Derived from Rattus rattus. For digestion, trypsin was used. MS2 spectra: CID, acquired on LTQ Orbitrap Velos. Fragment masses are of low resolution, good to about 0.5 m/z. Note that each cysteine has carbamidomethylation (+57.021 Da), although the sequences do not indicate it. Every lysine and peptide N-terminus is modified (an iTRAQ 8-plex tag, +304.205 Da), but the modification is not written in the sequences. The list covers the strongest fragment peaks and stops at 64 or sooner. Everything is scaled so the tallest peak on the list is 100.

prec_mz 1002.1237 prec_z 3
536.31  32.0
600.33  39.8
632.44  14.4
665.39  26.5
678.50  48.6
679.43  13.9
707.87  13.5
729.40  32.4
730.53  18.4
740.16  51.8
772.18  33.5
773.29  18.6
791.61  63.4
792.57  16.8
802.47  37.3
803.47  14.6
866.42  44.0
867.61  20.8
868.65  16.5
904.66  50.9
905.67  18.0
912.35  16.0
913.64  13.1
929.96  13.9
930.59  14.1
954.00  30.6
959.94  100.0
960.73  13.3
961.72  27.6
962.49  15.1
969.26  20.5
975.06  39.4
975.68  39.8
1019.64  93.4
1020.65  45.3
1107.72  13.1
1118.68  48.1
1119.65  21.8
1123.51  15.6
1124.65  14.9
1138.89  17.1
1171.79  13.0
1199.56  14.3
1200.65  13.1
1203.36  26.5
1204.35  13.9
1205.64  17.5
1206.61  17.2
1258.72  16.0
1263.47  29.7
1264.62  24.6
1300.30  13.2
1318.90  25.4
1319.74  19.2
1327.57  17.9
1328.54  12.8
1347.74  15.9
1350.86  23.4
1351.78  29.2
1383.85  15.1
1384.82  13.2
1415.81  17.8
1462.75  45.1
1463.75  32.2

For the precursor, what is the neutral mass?
By the relation M = (m/z − 1.00728) × 3, M is 3003.349 Da.

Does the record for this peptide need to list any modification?
Yes, report oxidation on M16 and oxidation on M22.

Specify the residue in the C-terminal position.
Arginine (R)

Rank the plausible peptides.
#1 TASNIIDVSAADSQGM(ox)EQHEYM(ox)DR (confidence 99%)

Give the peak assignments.
| m/z | ion |
|---|---|
| 536.31 | a3 |
| 600.33 | y4 |
| 678.50 | b4 |
| 679.43 | b4 iso1 |
| 729.40 | y5 |
| 730.53 | y5 iso1 |
| 772.18 | y12++ |
| 791.61 | b5 |
| 792.57 | b5 iso1 |
| 866.42 | y6 |
| 867.61 | y6 iso1 |
| 904.66 | b6 |
| 905.67 | b6 iso1 |
| 1019.64 | b7 |
| 1020.65 | b7 iso1 |
| 1107.72 | y19++ |
| 1118.68 | b8 |
| 1119.65 | b8 iso1 |
| 1123.51 | y8 |
| 1138.89 | b19++ |
| 1203.36 | b20++ |
| 1205.64 | b9 |
| 1258.72 | b10-H2O |
| 1300.30 | y23++ |
| 1327.57 | y10 |
| 1328.54 | y10 iso1 |
| 1347.74 | b11 |
| 1415.81 | b23++ |
| 1462.75 | b12 |
| 1463.75 | b12 iso1 |

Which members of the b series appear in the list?
b4, b5, b6, b7, b8, b9, b11, b12, b19, b20 and b23.

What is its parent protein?
Ragulator complex protein LAMTOR1 (Lamtor1, Q6P791, Rattus norvegicus), residues 61 to 84; the same sequence is also encoded elsewhere (other genes: 1).

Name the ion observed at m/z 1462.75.
For m/z 1462.75, the assignment is b12: the first 12 residues (TASNIIDVSAAD), charge 1+.